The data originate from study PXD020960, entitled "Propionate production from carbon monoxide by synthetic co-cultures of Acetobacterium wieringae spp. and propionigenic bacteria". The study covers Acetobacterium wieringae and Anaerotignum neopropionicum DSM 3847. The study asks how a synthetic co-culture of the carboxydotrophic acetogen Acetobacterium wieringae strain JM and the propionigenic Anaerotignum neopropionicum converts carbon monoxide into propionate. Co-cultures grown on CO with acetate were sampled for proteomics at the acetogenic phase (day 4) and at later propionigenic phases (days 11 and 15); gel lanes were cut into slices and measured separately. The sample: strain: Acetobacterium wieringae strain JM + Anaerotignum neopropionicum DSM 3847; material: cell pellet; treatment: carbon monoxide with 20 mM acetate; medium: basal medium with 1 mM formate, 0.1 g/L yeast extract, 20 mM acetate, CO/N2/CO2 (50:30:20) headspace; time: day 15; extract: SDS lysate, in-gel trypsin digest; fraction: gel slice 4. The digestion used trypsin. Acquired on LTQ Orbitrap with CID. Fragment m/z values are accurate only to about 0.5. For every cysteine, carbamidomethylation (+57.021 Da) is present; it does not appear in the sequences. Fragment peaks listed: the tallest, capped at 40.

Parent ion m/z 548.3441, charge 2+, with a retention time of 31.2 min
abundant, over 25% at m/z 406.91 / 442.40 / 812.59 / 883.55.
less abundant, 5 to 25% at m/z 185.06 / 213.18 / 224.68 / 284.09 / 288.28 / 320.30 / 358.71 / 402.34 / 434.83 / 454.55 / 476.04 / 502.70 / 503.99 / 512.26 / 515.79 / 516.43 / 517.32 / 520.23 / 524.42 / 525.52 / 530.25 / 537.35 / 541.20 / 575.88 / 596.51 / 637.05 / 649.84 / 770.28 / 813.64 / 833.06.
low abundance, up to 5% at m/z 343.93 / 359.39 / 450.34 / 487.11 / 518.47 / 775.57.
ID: VLAPVVEQLK (fairly confident, 90%)
Mods: none; Molecular formula: C51H90N12O14; Calculated monoisotopic mass: 1094.6699 Da; Error: +3.4 ppm; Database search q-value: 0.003
Peak labels: 812.59 -> y7, 883.55 -> y8, 442.40 -> y8^2, 406.91 -> y7^2, 284.09 -> b3, 213.18 -> b2, 517.32 -> y4, 813.64 -> y7 M+1, 358.71 -> y6^2, 185.06 -> a2, 518.47 -> y4 M+1